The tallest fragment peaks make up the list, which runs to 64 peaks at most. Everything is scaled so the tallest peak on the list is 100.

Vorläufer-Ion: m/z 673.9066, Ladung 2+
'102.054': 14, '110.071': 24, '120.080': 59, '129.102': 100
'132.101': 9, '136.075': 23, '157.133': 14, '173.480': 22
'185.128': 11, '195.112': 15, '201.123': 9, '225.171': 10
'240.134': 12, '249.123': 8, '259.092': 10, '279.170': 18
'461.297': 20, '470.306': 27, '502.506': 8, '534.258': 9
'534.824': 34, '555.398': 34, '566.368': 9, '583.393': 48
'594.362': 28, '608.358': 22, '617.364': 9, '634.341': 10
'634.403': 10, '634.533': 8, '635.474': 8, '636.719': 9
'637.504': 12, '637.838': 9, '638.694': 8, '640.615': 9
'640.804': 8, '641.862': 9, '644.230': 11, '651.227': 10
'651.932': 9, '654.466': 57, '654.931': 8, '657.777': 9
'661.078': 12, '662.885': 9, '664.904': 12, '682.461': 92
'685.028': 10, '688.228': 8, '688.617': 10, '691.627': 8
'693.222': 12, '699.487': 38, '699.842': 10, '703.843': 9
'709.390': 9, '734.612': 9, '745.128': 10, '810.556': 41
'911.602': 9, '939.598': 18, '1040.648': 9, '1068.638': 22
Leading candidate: RLLSLVKEEFL (confidence 0.99)
Precursor mass error: +1.3 ppm
Intensity explained: 48%
Bonds covered: 7 of 10
Residues whose order the peaks leave open: R1-S4
Assignments: {"102.054": "imm(E)", "120.080": "imm(F)", "132.101": "y1", "279.170": "y2", "461.297": "b8-18^2", "470.306": "b4", "534.258": "internal KEEF", "534.824": "b9^2", "555.398": "a5", "566.368": "b5-17", "583.393": "b5", "608.358": "b10^2", "654.466": "a6", "664.904": "precursor-18^2", "682.461": "b6", "810.556": "b7", "911.602": "a8", "939.598": "b8", "1040.648": "a9", "1068.638": "b9"}

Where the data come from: The sample comes from Homo sapiens. Sample details: run type: fraction series; strain: SK-N-MC expressing HLA-A*02:01; material: cells; health: Ewing sarcoma; treatment: interferon gamma; dose: 100 IU/mL; time: 24 h; extract: HLA class I peptides (bb7.2 immunoprecipitation); fraction: 6. Protease: none. The instrument was Orbitrap Fusion, and the fragmentation method was HCD.